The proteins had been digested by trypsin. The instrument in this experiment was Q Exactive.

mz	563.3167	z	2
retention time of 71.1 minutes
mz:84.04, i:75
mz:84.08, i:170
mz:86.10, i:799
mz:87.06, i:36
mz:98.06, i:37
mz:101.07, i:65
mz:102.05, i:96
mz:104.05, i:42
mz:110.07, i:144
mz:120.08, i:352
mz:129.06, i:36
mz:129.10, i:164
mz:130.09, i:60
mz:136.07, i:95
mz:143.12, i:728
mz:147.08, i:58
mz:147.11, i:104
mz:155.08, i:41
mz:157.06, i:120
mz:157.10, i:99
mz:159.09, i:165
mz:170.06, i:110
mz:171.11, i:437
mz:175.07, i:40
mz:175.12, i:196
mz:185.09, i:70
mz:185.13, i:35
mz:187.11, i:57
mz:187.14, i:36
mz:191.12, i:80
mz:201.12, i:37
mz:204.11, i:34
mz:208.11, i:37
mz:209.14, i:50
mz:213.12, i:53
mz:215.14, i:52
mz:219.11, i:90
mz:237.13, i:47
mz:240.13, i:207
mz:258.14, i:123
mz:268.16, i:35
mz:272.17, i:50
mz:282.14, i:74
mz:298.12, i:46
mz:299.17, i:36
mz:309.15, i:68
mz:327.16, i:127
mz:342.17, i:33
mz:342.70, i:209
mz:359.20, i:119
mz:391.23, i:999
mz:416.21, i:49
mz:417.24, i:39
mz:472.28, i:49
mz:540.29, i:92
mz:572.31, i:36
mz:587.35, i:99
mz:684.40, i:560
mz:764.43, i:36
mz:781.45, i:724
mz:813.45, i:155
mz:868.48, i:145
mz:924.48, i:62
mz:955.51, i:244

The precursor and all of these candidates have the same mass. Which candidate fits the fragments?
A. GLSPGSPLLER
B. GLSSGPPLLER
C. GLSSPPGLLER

Which one? C, GLSSPPGLLER.

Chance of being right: 0.99
Ion assignments: 391.23 y7^2, 86.10 immonium L/I, 143.12 a2, 781.45 y7, 684.40 y6, 171.11 b2, 955.51 y9, 342.70 y6^2, 240.13 b3-H2O, 175.12 y1, 868.48 y8, 327.16 b4-H2O, 258.14 b3, 157.06 int. SS-H2O, 157.10 int. SP-CO, 587.35 y5, 102.05 immonium E, 84.04 immonium E-H2O, 282.14 int. SPP, 185.09 int. SP, 147.08 int. SS-CO, 155.08 int. PG, 175.07 int. SS, 417.24 y3, 201.12 int. LS, 764.43 y7-NH3, 268.16 int. PGL